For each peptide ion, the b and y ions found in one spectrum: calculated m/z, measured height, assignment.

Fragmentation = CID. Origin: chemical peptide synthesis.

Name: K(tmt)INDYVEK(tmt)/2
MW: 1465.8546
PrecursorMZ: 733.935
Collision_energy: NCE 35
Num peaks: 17
376.276 100 y1
441.742 3 y5²⁺
471.349 2 b2
481.779 4 b6²⁺
505.318 8 y2
546.300 48 b7²⁺
555.306 9 y7²⁺
585.392 14 b3
604.387 81 y3
700.419 18 b4
767.450 11 y4
863.482 15 b5
882.477 52 y5
962.551 5 b6
996.520 3 y6
1091.593 31 b7
1109.604 27 y7

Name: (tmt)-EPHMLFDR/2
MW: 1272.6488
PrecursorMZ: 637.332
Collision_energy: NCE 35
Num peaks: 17
290.146 1 y2
359.213 52 b1
362.686 16 b4²⁺
419.228 12 b5²⁺
437.214 2 y3
456.266 3 b2
458.229 4 y7²⁺
492.762 4 b6²⁺
550.298 24 y4
593.324 14 b3
681.339 7 y5
724.365 12 b4
818.398 3 y6
837.449 12 b5
915.451 100 y7
984.517 4 b6
1099.544 49 b7

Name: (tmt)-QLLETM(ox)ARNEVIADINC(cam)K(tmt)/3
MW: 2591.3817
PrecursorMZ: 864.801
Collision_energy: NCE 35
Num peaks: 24
358.229 12 b1
376.276 25 y1
471.313 12 b2
536.306 25 y2
584.397 25 b3
650.349 25 y3
713.440 25 b4
716.377 25 b10²⁺
763.433 88 y4
765.911 25 b11²⁺
814.487 50 b5
816.440 12 y12²⁺
822.453 38 b12²⁺
878.460 25 y5
889.958 25 y13²⁺
915.485 100 b14²⁺
940.482 38 y14²⁺
949.497 25 y6
1005.003 12 y15²⁺
1061.545 25 y16²⁺
1062.582 25 y7
1118.087 12 y17²⁺
1161.650 25 y8
1188.661 12 b8

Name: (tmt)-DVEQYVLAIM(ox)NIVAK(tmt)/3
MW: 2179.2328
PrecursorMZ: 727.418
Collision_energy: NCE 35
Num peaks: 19
376.276 56 y1
447.313 56 y2
517.318 5 y7²⁺
546.381 100 y3
552.836 3 y8²⁺
573.308 3 b3
609.378 5 y9²⁺
659.465 13 y4
701.367 10 b4
773.508 10 y5
804.473 5 y12²⁺
864.430 5 b5
868.995 26 y13²⁺
920.544 8 y6
963.498 8 b6
1033.628 5 y7
1076.583 8 b7
1147.620 10 b8
1260.704 10 b9

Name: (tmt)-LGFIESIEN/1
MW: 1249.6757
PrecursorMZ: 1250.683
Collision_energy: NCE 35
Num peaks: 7
547.344 7 b3
660.428 18 b4
789.471 44 b5
876.503 42 b6
908.436 2 y8
989.587 47 b7
1118.630 100 b8

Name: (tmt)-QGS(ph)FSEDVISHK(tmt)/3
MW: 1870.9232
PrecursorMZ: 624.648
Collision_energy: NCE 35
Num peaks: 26
257.171 22 y2²⁺
300.687 39 y3²⁺
357.229 20 y4²⁺
358.229 7 b1
376.276 66 y1
406.763 41 y5²⁺
415.250 7 b2
464.277 18 y6²⁺
513.335 58 y2
528.798 6 y7²⁺
572.314 16 y8²⁺
582.249 17 b3
600.367 100 y3
645.848 22 y9²⁺
713.451 28 y4
729.317 5 b4
748.835 11 b11²⁺
757.858 7 y11²⁺
812.519 7 y5
816.349 4 b5
927.546 7 y6
945.392 6 b6
1056.589 2 y7
1060.419 34 b7
1159.487 16 b8
1272.571 7 b9

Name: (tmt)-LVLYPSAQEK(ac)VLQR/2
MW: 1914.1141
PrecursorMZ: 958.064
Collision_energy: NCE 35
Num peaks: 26
343.254 20 b1
416.262 2 y3
442.323 36 b2
515.330 2 y4
555.407 58 b3
599.333 1 y10²⁺
680.865 1 y11²⁺
685.436 9 y5
718.470 55 b4
814.478 2 y6
815.523 1 b5
902.555 2 b6
942.537 3 y7
973.592 2 b7
1013.574 3 y8
1100.606 6 y9
1101.651 5 b8
1197.659 100 y10
1230.693 4 b9
1360.722 30 y11
1400.799 2 b10
1473.806 22 y12
1499.867 3 b11
1572.874 13 y13
1612.951 2 b12
1741.010 2 b13